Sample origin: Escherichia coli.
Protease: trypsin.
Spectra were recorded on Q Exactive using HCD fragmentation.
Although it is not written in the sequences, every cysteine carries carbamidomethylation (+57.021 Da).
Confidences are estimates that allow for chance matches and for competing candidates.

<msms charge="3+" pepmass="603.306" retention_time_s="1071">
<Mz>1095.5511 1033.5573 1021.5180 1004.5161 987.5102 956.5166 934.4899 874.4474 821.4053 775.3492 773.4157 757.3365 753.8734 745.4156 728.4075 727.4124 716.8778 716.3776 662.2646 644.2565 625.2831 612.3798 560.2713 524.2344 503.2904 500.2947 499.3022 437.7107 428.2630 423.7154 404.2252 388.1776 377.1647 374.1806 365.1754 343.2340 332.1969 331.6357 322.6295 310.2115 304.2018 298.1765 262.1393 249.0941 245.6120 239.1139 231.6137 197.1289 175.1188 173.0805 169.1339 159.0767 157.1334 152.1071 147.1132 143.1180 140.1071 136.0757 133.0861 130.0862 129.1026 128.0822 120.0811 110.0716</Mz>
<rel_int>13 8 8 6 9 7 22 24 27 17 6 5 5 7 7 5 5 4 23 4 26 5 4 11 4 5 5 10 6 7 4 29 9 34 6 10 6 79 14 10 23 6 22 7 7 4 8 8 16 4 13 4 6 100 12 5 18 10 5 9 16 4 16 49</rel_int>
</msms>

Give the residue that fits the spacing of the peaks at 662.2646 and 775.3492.
Here the gap is 113.0846, a match for leucine or isoleucine (L/I) with its residue mass of 113.0841.

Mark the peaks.
110.0716 (imm H), 120.0811 (imm F), 129.1026 (y1-H2O), 130.0862 (y1-NH3), 147.1132 (y1), 239.1139 (b2), 245.6120 (b4²⁺), 262.1393 (y2), 298.1765 (internal-K(cr)T), 310.2115 (internal-IK(cr)), 322.6295 (b6-H2O²⁺), 331.6357 (b6²⁺), 377.1647 (y3), 388.1776 (b7²⁺), 437.7107 (b8²⁺), 524.2344 (y4), 560.2713 (internal-K(cr)TFD), 625.2831 (y5), 644.2565 (b6-H2O), 662.2646 (b6), 716.3776 (b12²⁺), 716.8778 (b12²⁺+i), 757.3365 (b7-H2O), 775.3492 (b7), 821.4053 (y6), 934.4899 (y7), 987.5102 (b9), 1033.5573 (y8)

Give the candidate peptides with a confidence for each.
HTNHGDIVIK(cr)TFDDK, probability 90%